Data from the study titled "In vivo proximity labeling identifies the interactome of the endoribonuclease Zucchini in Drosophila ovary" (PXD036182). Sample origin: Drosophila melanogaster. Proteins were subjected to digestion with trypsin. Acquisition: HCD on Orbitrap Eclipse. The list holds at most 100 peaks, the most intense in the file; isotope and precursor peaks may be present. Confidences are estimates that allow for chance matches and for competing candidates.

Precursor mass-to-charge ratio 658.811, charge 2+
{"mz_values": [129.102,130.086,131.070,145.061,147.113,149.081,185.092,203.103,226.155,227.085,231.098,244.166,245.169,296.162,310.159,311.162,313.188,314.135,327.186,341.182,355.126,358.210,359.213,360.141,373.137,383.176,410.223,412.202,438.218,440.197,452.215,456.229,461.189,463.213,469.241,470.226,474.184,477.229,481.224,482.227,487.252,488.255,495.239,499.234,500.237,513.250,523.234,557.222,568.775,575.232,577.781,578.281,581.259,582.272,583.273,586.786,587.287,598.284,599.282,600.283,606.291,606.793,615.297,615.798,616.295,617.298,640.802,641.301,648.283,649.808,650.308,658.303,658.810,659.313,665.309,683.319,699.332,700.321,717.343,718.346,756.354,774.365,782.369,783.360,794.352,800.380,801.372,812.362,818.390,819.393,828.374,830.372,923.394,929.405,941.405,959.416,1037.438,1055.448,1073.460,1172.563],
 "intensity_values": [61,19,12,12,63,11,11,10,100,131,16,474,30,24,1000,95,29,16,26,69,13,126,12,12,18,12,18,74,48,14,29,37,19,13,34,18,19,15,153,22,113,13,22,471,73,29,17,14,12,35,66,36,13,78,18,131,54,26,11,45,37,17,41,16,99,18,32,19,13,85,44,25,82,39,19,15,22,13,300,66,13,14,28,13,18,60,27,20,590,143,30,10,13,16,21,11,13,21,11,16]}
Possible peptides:
1. SGK[Biotin]TTEENPK (0.90)
PTMs: biotinylation on K3
Monoisotopic mass: 1315.6078 Da
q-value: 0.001
Species: Drosophila melanogaster
Annotated peaks:
y1	147.113
y2	244.166
y3	358.210
y4	487.252
y5	616.295
y6	717.343
y7	818.390
y8	1172.563
y8²⁺	586.786
y9²⁺	615.297
b2	145.061
b3	499.234
b4	600.283
b6	830.372
b7	959.416
b8	1073.460
y1-H2O	129.102
y1-NH3	130.086
y2-H2O	226.155
y3-NH3	341.182
y4-H2O	469.241
y4-NH3	470.226
y5-H2O	598.284
y6-H2O	699.332
y6-NH3	700.321
y7-H2O	800.380
y7-NH3	801.372
y8-H2O²⁺	577.781
y9-H2O²⁺	606.291
b3-H2O	481.224
b4-H2O	582.272
b5-H2O	683.319
b6-H2O	812.362
b7-H2O	941.405
b8-H2O	1055.448
precursor-H2O²⁺	649.808
precursor²⁺	658.810
int. TT-H2O	185.092
int. TT	203.103
int. TE	231.098
int. EEN-H2O	355.126
int. TEE	360.141
int. EEN	373.137
int. GK[Biotin]	412.202
int. K[Biotin]T-H2O	438.218
int. K[Biotin]T	456.229
int. TTEE	461.189
int. TEEN	474.184
int. GK[Biotin]T-H2O	495.239
int. GK[Biotin]T	513.250
y2+i	245.169
y3+i	359.213
b3-H2O+i	482.227
y4+i	488.255
b3+i	500.237
y8-H2O²⁺+i	578.281
b4-H2O+i	583.273
y8²⁺+i	587.287
y9-H2O²⁺+i	606.793
y9²⁺+i	615.798
y5+i	617.298
precursor-H2O²⁺+i	650.308
precursor²⁺+i	659.313
y6+i	718.346
y7+i	819.393